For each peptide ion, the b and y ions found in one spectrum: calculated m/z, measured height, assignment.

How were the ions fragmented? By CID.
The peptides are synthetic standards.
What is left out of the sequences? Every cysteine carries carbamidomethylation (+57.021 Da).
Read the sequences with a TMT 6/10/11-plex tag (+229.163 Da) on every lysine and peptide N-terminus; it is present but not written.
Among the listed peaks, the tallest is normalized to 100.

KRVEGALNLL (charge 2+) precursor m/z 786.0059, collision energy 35
pk 472.31 4 <y4>
pk 514.83 3 <b5^2>
pk 550.35 8 <b6^2>
pk 587.43 3 <b1>
pk 600.37 2 <y6>
pk 606.90 9 <b7^2>
pk 663.92 100 <b8^2>
pk 720.46 52 <b9^2>
pk 729.41 46 <y7>
pk 743.53 3 <b2>
pk 842.60 1 <b3>
pk 971.64 7 <b4>
pk 984.58 2 <y9>
pk 1099.70 2 <b6>
pk 1212.78 3 <b7>
pk 1326.83 2 <b8>

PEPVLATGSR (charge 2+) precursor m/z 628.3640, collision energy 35
pk 319.17 2 <y3>
pk 420.22 3 <y4>
pk 456.27 66 <b2>
pk 491.26 4 <y5>
pk 553.32 4 <b3>
pk 604.34 20 <y6>
pk 652.39 21 <b4>
pk 703.41 1 <y7>
pk 765.47 25 <b5>
pk 800.46 100 <y8>
pk 836.51 25 <b6>
pk 929.51 7 <y9>
pk 937.56 10 <b7>
pk 994.58 6 <b8>
pk 1081.61 15 <b9>

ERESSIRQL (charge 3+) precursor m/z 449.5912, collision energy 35
pk 132.10 6 <y1>
pk 258.16 67 <b2^2>
pk 260.16 6 <y2>
pk 308.69 58 <y5^2>
pk 322.68 61 <b3^2>
pk 352.21 22 <y6^2>
pk 359.21 50 <b1>
pk 366.20 25 <b4^2>
pk 409.71 61 <b5^2>
pk 416.26 53 <y3>
pk 466.26 58 <b6^2>
pk 494.78 100 <y8^2>
pk 515.31 8 <b2>
pk 529.35 58 <y4>
pk 544.31 94 <b7^2>
pk 616.38 56 <y5>
pk 644.36 8 <b3>
pk 703.41 56 <y6>
pk 818.42 3 <b5>
pk 832.45 19 <y7>

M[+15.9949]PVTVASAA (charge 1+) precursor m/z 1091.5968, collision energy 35
pk 377.21 11 <b1>
pk 418.23 6 <y5>
pk 474.26 2 <b2>
pk 519.28 5 <y6>
pk 573.33 40 <b3>
pk 674.37 20 <b4>
pk 715.40 14 <y8>
pk 773.44 38 <b5>
pk 844.48 39 <b6>
pk 931.51 37 <b7>
pk 1002.55 100 <b8>